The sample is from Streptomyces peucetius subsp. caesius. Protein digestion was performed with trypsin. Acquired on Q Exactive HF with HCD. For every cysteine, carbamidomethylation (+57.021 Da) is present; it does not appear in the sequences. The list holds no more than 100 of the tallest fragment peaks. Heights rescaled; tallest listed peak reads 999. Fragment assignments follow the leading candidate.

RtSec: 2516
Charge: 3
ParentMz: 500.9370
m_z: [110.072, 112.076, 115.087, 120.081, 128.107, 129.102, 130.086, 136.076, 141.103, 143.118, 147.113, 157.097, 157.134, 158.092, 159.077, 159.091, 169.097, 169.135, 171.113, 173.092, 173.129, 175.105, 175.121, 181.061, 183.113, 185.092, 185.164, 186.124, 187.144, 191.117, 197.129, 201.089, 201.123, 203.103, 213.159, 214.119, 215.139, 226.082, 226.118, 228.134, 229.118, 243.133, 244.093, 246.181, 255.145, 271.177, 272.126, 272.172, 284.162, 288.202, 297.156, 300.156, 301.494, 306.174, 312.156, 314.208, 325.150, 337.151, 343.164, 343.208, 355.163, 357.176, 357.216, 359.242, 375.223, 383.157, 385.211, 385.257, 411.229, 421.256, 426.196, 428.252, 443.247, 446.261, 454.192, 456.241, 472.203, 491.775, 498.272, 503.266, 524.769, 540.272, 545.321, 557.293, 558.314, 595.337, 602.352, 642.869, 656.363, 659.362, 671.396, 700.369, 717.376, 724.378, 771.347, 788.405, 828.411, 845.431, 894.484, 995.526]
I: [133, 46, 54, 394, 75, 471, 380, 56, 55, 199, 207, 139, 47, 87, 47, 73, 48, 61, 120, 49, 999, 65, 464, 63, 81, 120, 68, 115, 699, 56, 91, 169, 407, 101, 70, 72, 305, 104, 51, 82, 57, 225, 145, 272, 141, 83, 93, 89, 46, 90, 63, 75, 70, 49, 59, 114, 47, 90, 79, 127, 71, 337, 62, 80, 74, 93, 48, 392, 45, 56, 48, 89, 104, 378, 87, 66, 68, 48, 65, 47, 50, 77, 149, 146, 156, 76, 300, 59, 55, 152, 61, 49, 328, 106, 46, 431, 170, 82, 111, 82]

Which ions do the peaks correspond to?
y1 +K: 147.11
y2 +V: 246.18
y3 +E: 375.22
y4 +A: 446.26
y5 +V: 545.32
y6 +G: 602.35
y7 +D: 717.38
y8 +Q: 845.43
y13(2+): 700.37
b2 +TV: 201.12
b3 +L: 314.21
b4 +E: 443.25
b5 +N: 557.29
b6 +V: 656.36
y1-18: 129.10
y1-17: 130.09
y3-18: 357.22
y4-18: 428.25
y8-17: 828.41
b2-18: 183.11
b5-17: 540.27
a2: 173.13
int. GVA: 228.13
int. DGV: 272.13
int. VAE: 300.16
int. LEN: 357.18
int. VLEN: 456.24

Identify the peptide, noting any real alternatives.
TVLENVQDGVAEVK, near certain

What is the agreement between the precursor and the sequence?
The error is +4.0 ppm relative to the theoretical m/z of 500.9350.